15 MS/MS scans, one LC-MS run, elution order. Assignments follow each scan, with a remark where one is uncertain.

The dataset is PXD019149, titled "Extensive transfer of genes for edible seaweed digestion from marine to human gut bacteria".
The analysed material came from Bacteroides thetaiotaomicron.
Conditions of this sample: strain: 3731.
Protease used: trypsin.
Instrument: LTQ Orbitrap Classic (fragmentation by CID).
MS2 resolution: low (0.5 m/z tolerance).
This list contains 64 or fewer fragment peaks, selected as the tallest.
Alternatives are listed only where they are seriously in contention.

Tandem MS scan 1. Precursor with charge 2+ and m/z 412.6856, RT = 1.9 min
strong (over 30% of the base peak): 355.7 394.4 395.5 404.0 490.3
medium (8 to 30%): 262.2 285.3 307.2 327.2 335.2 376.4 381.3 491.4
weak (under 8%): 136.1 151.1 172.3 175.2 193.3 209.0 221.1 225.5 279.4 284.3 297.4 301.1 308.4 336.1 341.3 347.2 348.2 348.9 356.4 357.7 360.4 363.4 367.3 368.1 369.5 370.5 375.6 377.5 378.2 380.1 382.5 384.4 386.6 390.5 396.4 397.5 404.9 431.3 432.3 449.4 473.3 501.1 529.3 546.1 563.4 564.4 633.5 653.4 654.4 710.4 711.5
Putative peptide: GGGYNNSR
How sure: high
Competing matches: -
Modified residues: none
Calculated mass: 823.3573 Da
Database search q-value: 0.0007
Matched peaks: 175.2 [y1] | 262.2 [y2] | 307.2 [a4] | 327.2 [y5^2+] | 335.2 [b4] | 355.7 [y6^2+] | 376.4 [y3] | 377.5 [y3 iso1] | 404.0 [precursor-18^2+] | 432.3 [b5-17] | 449.4 [b5] | 490.3 [y4] | 491.4 [y4 iso1] | 653.4 [y5] | 710.4 [y6] | 711.5 [y6 iso1]

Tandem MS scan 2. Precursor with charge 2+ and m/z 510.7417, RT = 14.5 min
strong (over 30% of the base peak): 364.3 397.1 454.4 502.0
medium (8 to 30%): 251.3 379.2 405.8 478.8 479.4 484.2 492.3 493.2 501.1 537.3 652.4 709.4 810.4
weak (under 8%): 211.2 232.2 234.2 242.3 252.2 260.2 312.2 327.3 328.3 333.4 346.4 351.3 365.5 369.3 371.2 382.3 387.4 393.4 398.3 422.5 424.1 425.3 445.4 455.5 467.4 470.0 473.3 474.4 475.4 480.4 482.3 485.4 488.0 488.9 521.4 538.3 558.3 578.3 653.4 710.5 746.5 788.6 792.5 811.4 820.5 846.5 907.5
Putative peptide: no peptide assigned

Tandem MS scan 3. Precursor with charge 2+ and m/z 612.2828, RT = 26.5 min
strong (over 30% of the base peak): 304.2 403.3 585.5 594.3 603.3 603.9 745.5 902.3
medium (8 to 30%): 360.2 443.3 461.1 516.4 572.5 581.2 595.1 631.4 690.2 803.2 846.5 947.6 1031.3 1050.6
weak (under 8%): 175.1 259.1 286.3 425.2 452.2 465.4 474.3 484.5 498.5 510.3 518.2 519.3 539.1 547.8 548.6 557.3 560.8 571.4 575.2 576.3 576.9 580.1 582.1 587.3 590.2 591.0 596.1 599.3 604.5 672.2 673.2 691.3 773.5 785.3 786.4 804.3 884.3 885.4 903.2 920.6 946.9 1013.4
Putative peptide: EM(ox)TTNDLVER
How sure: high
Competing matches: -
Modified residues: oxidation on M2
Calculated mass: 1222.5500 Da
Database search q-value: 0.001
Matched peaks: 175.1 [y1] | 259.1 [b2-18] | 286.3 [y2-18] | 304.2 [y2] | 360.2 [b3-18] | 403.3 [y3] | 461.1 [b4-18] | 474.3 [y8^2+] | 516.4 [y4] | 603.3 [precursor-18^2+] | 631.4 [y5] | 690.2 [b6-18] | 745.5 [y6] | 846.5 [y7] | 920.6 [b8] | 947.6 [y8]

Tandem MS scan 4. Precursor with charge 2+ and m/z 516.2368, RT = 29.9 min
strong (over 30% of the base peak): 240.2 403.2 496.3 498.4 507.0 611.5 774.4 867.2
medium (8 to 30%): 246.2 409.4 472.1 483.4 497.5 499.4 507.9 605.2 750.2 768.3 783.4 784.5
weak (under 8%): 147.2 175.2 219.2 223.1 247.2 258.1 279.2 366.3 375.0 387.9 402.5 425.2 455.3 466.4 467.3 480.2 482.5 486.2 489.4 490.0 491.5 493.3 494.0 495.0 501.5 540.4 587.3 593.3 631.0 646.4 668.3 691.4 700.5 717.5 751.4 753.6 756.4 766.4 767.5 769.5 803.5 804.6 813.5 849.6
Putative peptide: EQYDSYVK
How sure: fairly high
Competing matches: -
Modified residues: none
Calculated mass: 1030.4607 Da
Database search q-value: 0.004
Matched peaks: 147.2 [y1] | 240.2 [b2-18] | 246.2 [y2] | 258.1 [b2] | 403.2 [b3-18] | 409.4 [y3] | 496.3 [y4] | 497.5 [y4 iso1] | 507.0 [precursor-18^2+] | 593.3 [y5-18] | 605.2 [b5-18] | 611.5 [y5] | 756.4 [y6-18] | 768.3 [b6-18] | 774.4 [y6]

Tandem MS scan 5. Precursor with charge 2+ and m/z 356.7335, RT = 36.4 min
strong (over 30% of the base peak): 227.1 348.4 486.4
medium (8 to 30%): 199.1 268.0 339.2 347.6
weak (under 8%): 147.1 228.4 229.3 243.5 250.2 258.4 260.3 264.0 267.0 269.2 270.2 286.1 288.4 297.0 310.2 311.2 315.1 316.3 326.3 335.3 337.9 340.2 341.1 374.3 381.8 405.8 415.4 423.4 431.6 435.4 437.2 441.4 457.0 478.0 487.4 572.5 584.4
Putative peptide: no confident match

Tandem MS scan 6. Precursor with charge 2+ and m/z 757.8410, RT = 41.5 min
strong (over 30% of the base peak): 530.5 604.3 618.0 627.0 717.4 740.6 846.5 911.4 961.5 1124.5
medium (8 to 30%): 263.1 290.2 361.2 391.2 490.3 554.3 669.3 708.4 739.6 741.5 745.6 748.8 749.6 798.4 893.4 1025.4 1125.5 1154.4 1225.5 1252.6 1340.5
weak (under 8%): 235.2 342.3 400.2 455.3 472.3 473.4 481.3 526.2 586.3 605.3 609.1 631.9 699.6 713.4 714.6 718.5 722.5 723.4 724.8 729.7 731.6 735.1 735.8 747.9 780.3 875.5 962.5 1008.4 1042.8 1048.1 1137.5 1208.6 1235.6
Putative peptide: VYQYDELNEADR
How sure: high
Competing matches: -
Modified residues: none
Calculated mass: 1513.6685 Da
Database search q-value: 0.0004
Matched peaks: 235.2 [a2] | 263.1 [b2] | 290.2 [y2] | 361.2 [y3] | 391.2 [b3] | 481.3 [y8^2+] | 490.3 [y4] | 526.2 [a4] | 554.3 [b4] | 586.3 [y5-18] | 604.3 [y5] | 605.3 [y5 iso1] | 618.0 [y10-18^2+] | 627.0 [y10^2+] | 669.3 [b5] | 708.4 [y11^2+] | 717.4 [y6] | 718.5 [y6 iso1] | 748.8 [precursor-18^2+] | 780.3 [b6-18] | 798.4 [b6] | 846.5 [y7] | 893.4 [b7-18] | 911.4 [b7] | 961.5 [y8] | 962.5 [y8 iso1] | 1008.4 [b8-17] | 1025.4 [b8] | 1124.5 [y9] | 1125.5 [y9 iso1] | 1137.5 [b9-17] | 1154.4 [b9] | 1208.6 [b10-17] | 1225.5 [b10] | 1235.6 [y10-17] | 1252.6 [y10] | 1340.5 [b11]

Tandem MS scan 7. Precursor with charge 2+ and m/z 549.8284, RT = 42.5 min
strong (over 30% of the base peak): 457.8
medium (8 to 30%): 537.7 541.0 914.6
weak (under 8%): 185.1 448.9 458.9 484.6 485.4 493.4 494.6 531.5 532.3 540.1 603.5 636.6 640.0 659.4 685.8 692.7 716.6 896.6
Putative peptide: IAPTLNVSVGK
How sure: fairly high
Competing matches: -
Modified residues: none
Calculated mass: 1097.6445 Da
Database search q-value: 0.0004
Matched peaks: 448.9 [y9-18^2+] | 457.8 [y9^2+] | 541.0 [precursor-18^2+] | 914.6 [y9]

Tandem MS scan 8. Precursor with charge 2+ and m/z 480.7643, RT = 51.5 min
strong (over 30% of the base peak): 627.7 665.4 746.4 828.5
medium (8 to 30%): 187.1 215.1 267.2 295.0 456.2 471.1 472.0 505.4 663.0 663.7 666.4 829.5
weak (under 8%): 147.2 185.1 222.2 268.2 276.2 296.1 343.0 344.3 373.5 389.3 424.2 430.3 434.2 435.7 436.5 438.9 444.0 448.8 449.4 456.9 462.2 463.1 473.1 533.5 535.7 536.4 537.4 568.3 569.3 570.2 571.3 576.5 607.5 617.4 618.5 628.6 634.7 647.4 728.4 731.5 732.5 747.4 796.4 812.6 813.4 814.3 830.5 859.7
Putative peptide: TLEEDLLK
How sure: medium
Competing matches: -
Matched peaks: 187.1 [a2] | 215.1 [b2] | 472.0 [precursor-18^2+] | 570.2 [b5-18] | 617.4 [y5] | 746.4 [y6] | 747.4 [y6 iso1]

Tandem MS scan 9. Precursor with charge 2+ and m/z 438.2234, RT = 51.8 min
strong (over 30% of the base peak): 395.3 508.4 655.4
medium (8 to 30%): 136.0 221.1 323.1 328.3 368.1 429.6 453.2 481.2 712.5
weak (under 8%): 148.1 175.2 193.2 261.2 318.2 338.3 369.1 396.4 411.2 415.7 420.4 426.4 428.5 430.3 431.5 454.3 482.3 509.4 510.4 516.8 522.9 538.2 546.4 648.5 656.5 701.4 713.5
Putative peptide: YGFLGYR
How sure: high
Competing matches: -
Modified residues: none
Calculated mass: 874.4337 Da
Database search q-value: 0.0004
Matched peaks: 175.2 [y1] | 193.2 [a2] | 221.1 [b2] | 328.3 [y5^2+] | 338.3 [y2] | 368.1 [b3] | 369.1 [b3 iso1] | 395.3 [y3] | 396.4 [y3 iso1] | 453.2 [a4] | 481.2 [b4] | 482.3 [b4 iso1] | 508.4 [y4] | 509.4 [y4 iso1] | 538.2 [b5] | 655.4 [y5] | 656.5 [y5 iso1] | 701.4 [b6] | 712.5 [y6] | 713.5 [y6 iso1]

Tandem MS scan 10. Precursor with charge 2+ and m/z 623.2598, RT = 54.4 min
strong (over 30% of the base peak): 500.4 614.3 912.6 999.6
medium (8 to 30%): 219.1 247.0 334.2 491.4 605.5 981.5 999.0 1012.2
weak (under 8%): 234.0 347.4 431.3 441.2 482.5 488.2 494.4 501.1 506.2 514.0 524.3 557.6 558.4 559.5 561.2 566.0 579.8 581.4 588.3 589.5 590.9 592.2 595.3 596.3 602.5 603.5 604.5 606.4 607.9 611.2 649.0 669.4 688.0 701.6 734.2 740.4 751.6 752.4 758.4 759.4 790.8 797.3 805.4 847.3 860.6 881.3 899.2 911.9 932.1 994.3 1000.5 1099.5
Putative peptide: no peptide assigned

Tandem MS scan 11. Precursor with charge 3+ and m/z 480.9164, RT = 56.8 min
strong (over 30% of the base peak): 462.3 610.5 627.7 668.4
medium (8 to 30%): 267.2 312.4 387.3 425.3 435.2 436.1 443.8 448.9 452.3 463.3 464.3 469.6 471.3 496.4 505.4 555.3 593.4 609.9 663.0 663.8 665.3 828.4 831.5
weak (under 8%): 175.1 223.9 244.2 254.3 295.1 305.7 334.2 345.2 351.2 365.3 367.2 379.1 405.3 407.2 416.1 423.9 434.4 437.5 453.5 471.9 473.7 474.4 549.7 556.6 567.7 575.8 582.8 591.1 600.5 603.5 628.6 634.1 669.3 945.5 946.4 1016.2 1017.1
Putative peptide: LVVAEDFELYSR
How sure: fairly high
Competing matches: -
Modified residues: none
Calculated mass: 1439.7296 Da
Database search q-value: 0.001
Matched peaks: 175.1 [y1] | 244.2 [y2-18] | 312.4 [b3] | 365.3 [b4-18] | 425.3 [y3] | 452.3 [b8^2+] | 627.7 [b6] | 628.6 [b6 iso1] | 634.1 [b11^2+]

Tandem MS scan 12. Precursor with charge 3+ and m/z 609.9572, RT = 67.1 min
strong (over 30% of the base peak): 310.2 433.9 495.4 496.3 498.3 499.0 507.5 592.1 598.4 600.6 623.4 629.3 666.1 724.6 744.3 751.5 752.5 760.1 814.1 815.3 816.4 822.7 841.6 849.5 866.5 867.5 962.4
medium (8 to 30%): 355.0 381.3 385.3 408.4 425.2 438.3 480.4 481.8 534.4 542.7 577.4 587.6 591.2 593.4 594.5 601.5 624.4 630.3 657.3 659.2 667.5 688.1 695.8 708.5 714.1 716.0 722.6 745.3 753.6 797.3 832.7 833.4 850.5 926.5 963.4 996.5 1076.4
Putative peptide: LAAEIMDAFNEQGGAYK
How sure: high
Competing matches: -
Modified residues: none
Calculated mass: 1826.8509 Da
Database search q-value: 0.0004
Matched peaks: 310.2 [y2] | 381.3 [y3] | 385.3 [b4] | 408.4 [b8^2+] | 433.9 [y8^2+] | 438.3 [y4] | 480.4 [b5-18] | 481.8 [b9^2+] | 495.4 [y5] | 496.3 [y5 iso1] | 498.3 [b5] | 507.5 [y9^2+] | 542.7 [y10^2+] | 600.6 [y11^2+] | 623.4 [y6] | 624.4 [y6 iso1] | 629.3 [b6] | 630.3 [b6 iso1] | 666.1 [y12^2+] | 667.5 [b12^2+] | 695.8 [b13^2+] | 722.6 [y13^2+] | 724.6 [b14^2+] | 744.3 [b7] | 745.3 [b7 iso1] | 752.5 [y7] | 753.6 [y7 iso1] | 760.1 [b15^2+] | 815.3 [b8] | 816.4 [b8 iso1] | 822.7 [y15^2+] | 841.6 [b16^2+] | 866.5 [y8] | 867.5 [y8 iso1] | 962.4 [b9] | 963.4 [b9 iso1] | 1076.4 [b10]

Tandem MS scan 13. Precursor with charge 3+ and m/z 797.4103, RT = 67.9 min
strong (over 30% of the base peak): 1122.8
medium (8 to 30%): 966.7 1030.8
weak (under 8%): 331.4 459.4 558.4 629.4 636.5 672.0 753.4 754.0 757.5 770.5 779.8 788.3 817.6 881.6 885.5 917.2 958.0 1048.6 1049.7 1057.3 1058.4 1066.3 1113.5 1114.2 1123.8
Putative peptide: LRAEEQVQDMAAYQQAVQALK
How sure: high
Competing matches: -
Modified residues: none
Calculated mass: 2389.2060 Da
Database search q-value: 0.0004
Matched peaks: 459.4 [y4] | 558.4 [y5] | 629.4 [y6] | 672.0 [b12^2+] | 753.4 [b13^2+] | 757.5 [y7] | 881.6 [b15^2+] | 917.2 [b16^2+] | 966.7 [b17^2+] | 1030.8 [b18^2+] | 1048.6 [y9] | 1049.7 [y9 iso1] | 1057.3 [b19-18^2+] | 1066.3 [b19^2+] | 1113.5 [b20-18^2+] | 1122.8 [b20^2+]

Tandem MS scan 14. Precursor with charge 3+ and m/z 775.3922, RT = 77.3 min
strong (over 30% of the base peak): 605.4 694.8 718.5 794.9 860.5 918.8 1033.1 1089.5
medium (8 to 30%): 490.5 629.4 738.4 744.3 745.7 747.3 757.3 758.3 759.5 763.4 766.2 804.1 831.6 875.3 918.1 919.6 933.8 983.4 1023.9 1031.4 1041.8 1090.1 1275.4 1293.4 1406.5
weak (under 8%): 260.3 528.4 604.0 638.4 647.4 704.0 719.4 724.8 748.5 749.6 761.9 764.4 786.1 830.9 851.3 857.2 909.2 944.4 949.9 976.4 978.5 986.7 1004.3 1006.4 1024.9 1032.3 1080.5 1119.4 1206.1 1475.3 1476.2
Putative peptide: IEALTSEMEDSSISLLDMVIK
How sure: high
Competing matches: -
Modified residues: none
Calculated mass: 2323.1539 Da
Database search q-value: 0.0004
Matched peaks: 260.3 [y2] | 490.5 [y4] | 528.4 [b5] | 605.4 [y5] | 638.4 [b12-18^2+] | 647.4 [b12^2+] | 694.8 [b13-18^2+] | 704.0 [b13^2+] | 718.5 [y6] | 719.4 [y6 iso1] | 738.4 [b14-18^2+] | 744.3 [b7] | 747.3 [b14^2+] | 794.9 [b15-18^2+] | 804.1 [b15^2+] | 831.6 [y7] | 851.3 [b16-18^2+] | 860.5 [b16^2+] | 875.3 [b8] | 918.1 [b17^2+] | 918.8 [y8] | 919.6 [y8 iso1] | 983.4 [b18^2+] | 1004.3 [b9] | 1023.9 [b19-18^2+] | 1031.4 [y9] | 1032.3 [y9 iso1] | 1033.1 [b19^2+] | 1041.8 [y19^2+] | 1080.5 [b20-18^2+] | 1089.5 [b20^2+] | 1119.4 [b10] | 1275.4 [b12-18] | 1293.4 [b12] | 1406.5 [b13]

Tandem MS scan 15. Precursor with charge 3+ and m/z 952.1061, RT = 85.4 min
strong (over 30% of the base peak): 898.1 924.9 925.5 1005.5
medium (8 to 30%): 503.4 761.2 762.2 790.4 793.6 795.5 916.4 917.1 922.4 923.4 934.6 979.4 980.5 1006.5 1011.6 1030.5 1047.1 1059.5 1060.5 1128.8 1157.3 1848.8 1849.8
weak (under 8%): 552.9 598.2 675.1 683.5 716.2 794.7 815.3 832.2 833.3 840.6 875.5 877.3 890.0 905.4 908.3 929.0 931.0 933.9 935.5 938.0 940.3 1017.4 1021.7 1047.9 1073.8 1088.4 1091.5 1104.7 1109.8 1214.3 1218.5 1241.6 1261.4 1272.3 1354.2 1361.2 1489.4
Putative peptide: unidentified